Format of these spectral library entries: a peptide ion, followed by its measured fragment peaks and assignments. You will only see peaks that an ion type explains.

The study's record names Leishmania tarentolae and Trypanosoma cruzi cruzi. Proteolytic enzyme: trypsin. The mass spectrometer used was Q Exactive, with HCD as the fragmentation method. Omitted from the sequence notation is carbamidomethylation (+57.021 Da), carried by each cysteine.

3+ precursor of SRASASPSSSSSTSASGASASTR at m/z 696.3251
157.061|7 <internal SS-H2O>
159.077|6 <internal AS>
161.092|5 <internal ST-CO>
171.077|16 <internal ST-H2O>
175.072|4 <internal SS>
175.120|7 <y1>
185.093|7 <internal SP>
189.087|4 <internal ST>
254.116|6 <internal SPS-H2O>
272.125|5 <internal SPS>
276.167|4 <y2>
363.200|11 <y3>
372.687|6 <b8^2+>
407.198|8 <b9-H2O^2+>
434.238|15 <y4>
450.714|8 <b10-H2O^2+>
473.249|10 <b5>
494.229|5 <b11-H2O^2+>
521.270|34 <y5>
537.747|5 <b12-H2O^2+>
542.271|8 <b6-H2O>
560.281|50 <b6>
588.269|5 <b13-H2O^2+>
592.309|20 <y6>
631.785|5 <b14-H2O^2+>
632.298|4 <y7-NH3>
649.329|72 <y7>
718.347|5 <y8-H2O>
726.355|5 <b8-H2O>
736.361|100 <y8>
744.367|16 <b8>
789.388|4 <y9-H2O>
807.400|51 <y9>
813.386|9 <b9-H2O>
831.398|18 <b9>
876.419|7 <y10-H2O>
890.430|4 <a10>
894.432|50 <y10>
900.422|10 <b10-H2O>
918.435|15 <b10>
977.474|7 <y11-H2O>
987.459|7 <b11-H2O>
995.482|21 <y11>
1005.466|16 <b11>
1064.502|5 <y12-H2O>
1074.493|7 <b12-H2O>
1082.508|14 <y12>
1092.495|10 <b12>
1169.541|7 <y13>
1193.538|5 <b13>
Confidence: almost certain